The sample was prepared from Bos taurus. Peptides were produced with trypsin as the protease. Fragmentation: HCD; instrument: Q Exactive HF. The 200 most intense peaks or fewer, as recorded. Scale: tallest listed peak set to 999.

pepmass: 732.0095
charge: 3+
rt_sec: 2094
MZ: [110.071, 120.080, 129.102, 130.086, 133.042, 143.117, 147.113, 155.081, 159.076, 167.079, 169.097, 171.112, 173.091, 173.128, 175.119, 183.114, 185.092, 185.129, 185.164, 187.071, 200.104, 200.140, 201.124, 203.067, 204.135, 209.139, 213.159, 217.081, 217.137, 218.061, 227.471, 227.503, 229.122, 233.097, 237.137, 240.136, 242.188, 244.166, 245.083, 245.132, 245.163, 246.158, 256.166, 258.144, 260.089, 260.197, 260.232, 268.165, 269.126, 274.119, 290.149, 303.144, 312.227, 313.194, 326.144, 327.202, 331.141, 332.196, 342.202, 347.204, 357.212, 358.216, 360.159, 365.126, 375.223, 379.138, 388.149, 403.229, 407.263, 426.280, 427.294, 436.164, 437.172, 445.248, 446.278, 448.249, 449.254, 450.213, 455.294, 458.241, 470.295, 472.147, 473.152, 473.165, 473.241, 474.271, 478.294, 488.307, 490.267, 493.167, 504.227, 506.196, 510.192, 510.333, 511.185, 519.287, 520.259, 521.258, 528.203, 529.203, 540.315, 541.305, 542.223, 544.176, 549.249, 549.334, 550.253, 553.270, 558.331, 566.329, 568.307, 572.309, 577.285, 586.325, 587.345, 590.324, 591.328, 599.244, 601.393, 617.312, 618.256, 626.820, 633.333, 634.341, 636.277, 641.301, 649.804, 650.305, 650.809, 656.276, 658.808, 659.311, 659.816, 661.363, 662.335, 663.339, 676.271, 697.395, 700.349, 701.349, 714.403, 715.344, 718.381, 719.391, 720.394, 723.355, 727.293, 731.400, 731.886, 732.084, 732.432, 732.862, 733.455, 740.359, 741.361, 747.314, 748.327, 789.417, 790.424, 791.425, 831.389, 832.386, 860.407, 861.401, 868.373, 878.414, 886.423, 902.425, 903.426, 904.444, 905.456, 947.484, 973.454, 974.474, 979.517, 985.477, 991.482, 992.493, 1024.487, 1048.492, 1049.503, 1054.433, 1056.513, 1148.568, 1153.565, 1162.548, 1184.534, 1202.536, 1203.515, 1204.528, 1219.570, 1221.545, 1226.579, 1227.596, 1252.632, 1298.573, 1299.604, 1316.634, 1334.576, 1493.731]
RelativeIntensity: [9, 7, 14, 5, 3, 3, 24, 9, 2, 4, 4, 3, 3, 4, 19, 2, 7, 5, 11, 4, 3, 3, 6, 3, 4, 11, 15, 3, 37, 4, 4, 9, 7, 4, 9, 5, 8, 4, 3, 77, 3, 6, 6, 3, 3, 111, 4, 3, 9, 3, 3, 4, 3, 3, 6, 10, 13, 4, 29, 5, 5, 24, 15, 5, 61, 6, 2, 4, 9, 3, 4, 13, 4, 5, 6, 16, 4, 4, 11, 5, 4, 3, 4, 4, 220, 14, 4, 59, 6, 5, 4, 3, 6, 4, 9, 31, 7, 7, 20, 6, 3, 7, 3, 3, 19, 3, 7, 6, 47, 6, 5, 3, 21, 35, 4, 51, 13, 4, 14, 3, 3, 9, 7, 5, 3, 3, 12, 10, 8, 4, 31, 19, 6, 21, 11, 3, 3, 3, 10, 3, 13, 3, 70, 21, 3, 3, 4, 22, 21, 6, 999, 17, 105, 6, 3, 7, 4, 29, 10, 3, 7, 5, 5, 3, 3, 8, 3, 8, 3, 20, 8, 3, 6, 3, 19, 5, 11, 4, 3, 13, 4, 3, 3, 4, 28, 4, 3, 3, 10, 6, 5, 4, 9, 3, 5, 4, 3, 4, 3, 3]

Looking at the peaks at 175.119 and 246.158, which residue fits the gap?
The gap equals 71.039 and corresponds to alanine (A), which has a residue mass of 71.037.

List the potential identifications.
IGC(+57.02)FALSEPGNGSDAGAAATTAR
Assignment confidence: very strong, 99%

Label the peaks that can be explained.
120.080  imm. F
133.042  imm. C(cam)
143.117  a2
171.112  b2
175.119  y1
200.104  internal AGA
246.158  y2
260.089  internal GSD
269.126  internal PGN
303.144  a3
326.144  internal PGNG
331.141  b3
332.196  internal FAL
347.204  y3
365.126  internal GC(+57.02)F
436.164  internal GC(+57.02)FA
448.249  y4
449.254  y4+i
519.287  y5
528.203  internal PGNGSD
529.203  internal PGNGSD+i
549.249  b5
550.253  b5+i
572.309  y6-H2O
590.324  y6
591.328  y6+i
634.341  a6
649.804  y15-H2O(2+)
650.305  y15-H2O(2+)+i
650.809  y15-H2O(2+)+2i
658.808  y15(2+)
659.311  y15(2+)+i
659.816  y15(2+)+2i
661.363  y7
662.335  b6
663.339  b6+i
718.381  y8
789.417  y9
790.424  y9+i
791.425  y9+2i
860.407  b8-H2O
878.414  b8
886.423  y10-H2O
904.444  y10
973.454  y11-H2O
991.482  y11
992.493  y11+i
1048.492  y12
1049.503  y12+i
1162.548  y13
1202.536  y14-NH3
1219.570  y14
1299.604  y15-NH3
1316.634  y15

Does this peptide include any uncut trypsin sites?
No site was missed.

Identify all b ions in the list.
b2, b3, b5, b6 and b8.

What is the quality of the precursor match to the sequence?
Compared with the calculated m/z (732.0113), the error amounts to -2.4 ppm.

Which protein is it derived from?
Short-chain specific acyl-CoA dehydrogenase, mitochondrial (ACADS, Q3ZBF6), residues 149 to 171.